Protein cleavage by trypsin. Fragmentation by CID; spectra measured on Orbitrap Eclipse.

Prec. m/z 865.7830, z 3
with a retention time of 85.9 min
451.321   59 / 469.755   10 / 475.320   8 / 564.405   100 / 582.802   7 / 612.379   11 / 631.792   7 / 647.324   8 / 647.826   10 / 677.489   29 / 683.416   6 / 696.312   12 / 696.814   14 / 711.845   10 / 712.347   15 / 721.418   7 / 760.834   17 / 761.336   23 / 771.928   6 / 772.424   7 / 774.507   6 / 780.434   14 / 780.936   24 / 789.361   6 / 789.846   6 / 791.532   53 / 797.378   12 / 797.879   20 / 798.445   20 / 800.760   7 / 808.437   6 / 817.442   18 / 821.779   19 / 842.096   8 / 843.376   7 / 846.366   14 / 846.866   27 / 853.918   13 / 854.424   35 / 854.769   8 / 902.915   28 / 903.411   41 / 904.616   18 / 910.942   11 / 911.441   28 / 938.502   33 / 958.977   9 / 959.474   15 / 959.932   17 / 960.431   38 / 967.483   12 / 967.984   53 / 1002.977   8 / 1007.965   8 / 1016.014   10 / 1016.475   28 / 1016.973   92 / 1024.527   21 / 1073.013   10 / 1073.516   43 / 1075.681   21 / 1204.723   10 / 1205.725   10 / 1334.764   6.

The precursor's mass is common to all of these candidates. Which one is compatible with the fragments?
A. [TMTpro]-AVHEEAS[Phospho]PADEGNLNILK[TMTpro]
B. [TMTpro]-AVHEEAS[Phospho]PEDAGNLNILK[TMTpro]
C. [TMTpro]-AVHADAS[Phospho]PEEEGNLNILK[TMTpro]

Chosen: C ([TMTpro]-AVHADAS[Phospho]PEEEGNLNILK[TMTpro]). In terms of matched b and y ions, the counts are 16 for A, 14 for B and 20 for C.

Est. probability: 99%
What each peak is: 564.405 = y2; 451.321 = y1; 791.532 = y4; 903.411 = b14 2+ isotope; 960.431 = b15 2+ isotope; 938.502 = b7-H3PO4; 677.489 = y3; 1016.475 = b16 2+; 902.915 = b14 2+; 846.866 = b13 2+ isotope; 780.936 = y11 2+ isotope; 761.336 = b11 2+ isotope; 1075.681 = y7; 797.879 = b13-H3PO4 2+ isotope; 798.445 = b5; 904.616 = y5; 760.834 = b11 2+; 959.932 = b15 2+; 712.347 = b11-H3PO4 2+ isotope; 696.814 = b10 2+ isotope; 846.366 = b13 2+; 780.434 = y11 2+; 853.918 = b14-H3PO4 2+; 797.378 = b13-H3PO4 2+; 967.483 = b16-H3PO4 2+; 696.312 = b10 2+; 910.942 = b15-H3PO4 2+; 612.379 = b3; 647.826 = b10-H3PO4 2+ isotope; 469.755 = b7-H3PO4 2+; 1073.013 = b17 2+; 1205.725 = y8 isotope; 711.845 = b11-H3PO4 2+; 1204.723 = y8; 647.324 = b10-H3PO4 2+; 1007.965 = b16-NH3 2+; 475.320 = b2; 582.802 = b9-H3PO4 2+; 772.424 = y11-NH3 2+ isotope; 631.792 = b9 2+; 771.928 = y11-NH3 2+; 774.507 = y4-NH3; 683.416 = b4